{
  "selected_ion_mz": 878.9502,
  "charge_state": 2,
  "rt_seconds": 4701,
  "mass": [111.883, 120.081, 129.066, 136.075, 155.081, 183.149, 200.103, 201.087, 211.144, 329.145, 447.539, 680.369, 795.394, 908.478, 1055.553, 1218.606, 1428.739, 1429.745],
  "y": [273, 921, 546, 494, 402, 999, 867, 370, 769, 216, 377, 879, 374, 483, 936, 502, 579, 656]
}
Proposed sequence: AGAEPLYFLDYLATGR
How sure: 0.99
Molecular formula: C82H121N19O24
Precursor error: +1.5 ppm
Matched intensity: 90%
Bonds covered: 8 of 15
Source protein: Phosphoribosylformylglycinamidine cyclo-ligase (purM, Q31PY7)
Position in protein: 92-107
Order not shown by the fragments: A1-G2, P5-L6, Y11-R16
Fragment ions:
183.149  int. PL-CO
1055.553  y9
120.081  F immonium
680.369  y6
200.103  b3
211.144  int. PL
1429.745  y12 iso1
1428.739  y12
129.066  b2
1218.606  y10
136.075  Y immonium
908.478  y8
795.394  y7
201.087  int. AE
329.145  b4

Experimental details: The sample material stems from Synechococcus elongatus PCC 7942 = FACHB-805. Sample conditions: strain: PCC 7942; material: isolated thylakoid membranes; genotype: wild type; medium: BG11; treatment: growth light (40 µmol photons m-2 s-1); time: 14 days. Digested with trypsin. Run on Q Exactive.